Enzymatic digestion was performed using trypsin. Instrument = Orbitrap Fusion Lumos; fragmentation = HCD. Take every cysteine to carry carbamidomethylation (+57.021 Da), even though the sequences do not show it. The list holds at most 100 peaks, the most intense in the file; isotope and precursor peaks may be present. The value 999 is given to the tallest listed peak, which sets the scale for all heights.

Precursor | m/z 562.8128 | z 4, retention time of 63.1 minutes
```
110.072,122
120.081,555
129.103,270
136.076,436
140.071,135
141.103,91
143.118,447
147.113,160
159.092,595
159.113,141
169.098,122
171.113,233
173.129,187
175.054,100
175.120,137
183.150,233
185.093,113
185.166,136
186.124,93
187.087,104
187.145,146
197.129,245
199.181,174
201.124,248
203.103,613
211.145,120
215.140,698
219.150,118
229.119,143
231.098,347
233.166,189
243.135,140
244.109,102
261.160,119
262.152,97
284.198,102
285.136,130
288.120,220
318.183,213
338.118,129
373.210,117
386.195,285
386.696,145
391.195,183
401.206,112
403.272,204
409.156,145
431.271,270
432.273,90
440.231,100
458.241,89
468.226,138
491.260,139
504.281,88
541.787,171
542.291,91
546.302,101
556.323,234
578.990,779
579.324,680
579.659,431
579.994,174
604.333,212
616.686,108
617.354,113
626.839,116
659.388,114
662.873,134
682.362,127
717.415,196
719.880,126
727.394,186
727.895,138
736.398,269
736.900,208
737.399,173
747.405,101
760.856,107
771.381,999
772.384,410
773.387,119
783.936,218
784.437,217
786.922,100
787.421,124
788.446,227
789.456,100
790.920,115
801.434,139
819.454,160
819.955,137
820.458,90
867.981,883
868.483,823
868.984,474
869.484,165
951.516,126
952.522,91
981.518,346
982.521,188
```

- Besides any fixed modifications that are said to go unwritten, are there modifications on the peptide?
  No reportable modification.

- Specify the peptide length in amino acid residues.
  Length: 21 residues.

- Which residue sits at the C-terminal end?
  K, lysine.

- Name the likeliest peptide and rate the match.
  1) TEGIIPALESSHALAVLDQRK - 99%

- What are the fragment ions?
  147.113: y_1 +K, 431.271: y_3 +QR, 546.302: y_4 +D, 659.388: y_5 +L, 662.873: y_12++, 727.394: y_13++ +E, 783.936: y_14++ +L, 819.454: y_15++ +A, 867.981: y_16++ +P, 578.990: y_16+++, 616.686: y_17+++ +I, 231.098: b_2 +TE, 288.120: b_3 +G, 401.206: b_4 +I, 129.103: y_1-H2O, 203.103: a_2, 373.210: a_4, 284.198: GII internal, 110.072: imm. H, 432.273: y_3 13C, 579.324: y_16+++ 13C, 579.659: y_16+++ 13C2, 579.994: y_16+++ 13C3, 727.895: y_13++ 13C, 784.437: y_14++ 13C, 819.955: y_15++ 13C, 820.458: y_15++ 13C2, 868.483: y_16++ 13C, 868.984: y_16++ 13C2, 869.484: y_16++ 13C3

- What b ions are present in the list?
  b2, b3 and b4.

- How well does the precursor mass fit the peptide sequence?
  From the calculated m/z, 562.8129, an error of -0.1 ppm follows.